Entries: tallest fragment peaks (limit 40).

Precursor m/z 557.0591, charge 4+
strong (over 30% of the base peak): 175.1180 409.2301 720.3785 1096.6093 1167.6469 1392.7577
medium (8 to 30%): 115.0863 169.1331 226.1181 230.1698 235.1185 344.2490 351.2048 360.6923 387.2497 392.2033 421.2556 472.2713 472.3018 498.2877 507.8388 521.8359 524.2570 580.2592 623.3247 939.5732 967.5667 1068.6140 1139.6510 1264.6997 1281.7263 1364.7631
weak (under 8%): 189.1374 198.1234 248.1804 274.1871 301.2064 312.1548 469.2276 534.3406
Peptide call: [TMT6plex]-RGPIWQEAPQLPVDPHR (0.99)
Modified residues: a TMT 6/10/11-plex tag on the N-terminus; Elemental formula: C98[13C]4H158N29[15N]O26; Monoisotopic mass: 2224.2068 Da; Neutral mass: 2224.207 Da; Residues whose order the peaks leave open: R1-Q6, P15-H16
Fragment assignments: 175.12 -> y1, 198.12 -> int. PQ-CO, 226.12 -> int. PQ, 230.17 -> cleaved tag, 235.12 -> int. PH, 312.15 -> int. PVD, 360.69 -> y6++, 392.20 -> y3-NH3, 409.23 -> y3, 524.26 -> y4, 623.32 -> y5, 720.38 -> y6, 939.57 -> a6, 967.57 -> b6, 1068.61 -> a7, 1096.61 -> b7, 1139.65 -> a8, 1167.65 -> b8, 1264.70 -> b9, 1364.76 -> a10, 1392.76 -> b10

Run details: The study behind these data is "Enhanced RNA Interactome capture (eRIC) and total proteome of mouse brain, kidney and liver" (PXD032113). Origin (species): Mus musculus. Conditions of this sample: strain: C57BL/6J; genotype: wild type. Enzyme used for proteolysis: trypsin. The peptides were measured on Orbitrap Fusion Lumos.